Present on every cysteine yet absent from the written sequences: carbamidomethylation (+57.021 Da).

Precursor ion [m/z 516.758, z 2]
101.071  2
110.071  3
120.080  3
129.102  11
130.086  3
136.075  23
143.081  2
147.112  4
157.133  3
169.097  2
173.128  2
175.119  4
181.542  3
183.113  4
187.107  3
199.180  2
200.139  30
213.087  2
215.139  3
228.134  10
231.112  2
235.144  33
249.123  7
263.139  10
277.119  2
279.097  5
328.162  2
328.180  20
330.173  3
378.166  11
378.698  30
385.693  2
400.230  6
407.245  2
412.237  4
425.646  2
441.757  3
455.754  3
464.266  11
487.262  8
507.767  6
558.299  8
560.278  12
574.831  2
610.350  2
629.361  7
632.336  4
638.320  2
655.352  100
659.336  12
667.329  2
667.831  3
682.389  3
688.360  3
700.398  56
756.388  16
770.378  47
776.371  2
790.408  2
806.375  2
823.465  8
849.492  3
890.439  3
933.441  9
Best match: VYDPASPQR - 99%
Modified residues: none
Chemical formula: C45H69N13O15
Bond coverage: 7 of 8
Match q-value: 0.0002
Protein: WD repeat-containing protein 74 (WDR74, Q6RFH5)
Location: 209-217
Order taken from the database: P7-Q8
Explained peaks: 101.071: imm. Q, 136.075: imm. Y, 169.097: internal PA, 175.119: y1, 213.087: internal DP, 235.144: a2, 263.139: b2, 279.097: internal YD, 328.180: y6++, 378.166: b3, 385.693: y7++, 400.230: y3, 487.262: y4, 558.299: y5, 638.320: y6-NH3, 655.352: y6, 770.378: y7, 933.441: y8

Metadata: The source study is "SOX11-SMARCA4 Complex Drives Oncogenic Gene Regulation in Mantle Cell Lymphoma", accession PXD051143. Organism(s): Homo sapiens. Recorded for this sample: strain: JVM2; material: nuclear protein extract; genotype: BioID2-SOX11 fusion; treatment: doxycycline 0.1 ug/mL and biotin 50 uM; time: 24 h; extract: streptavidin pull-down of biotinylated proteins. Enzyme: trypsin. Instrument: Orbitrap Fusion Lumos; fragmentation: HCD.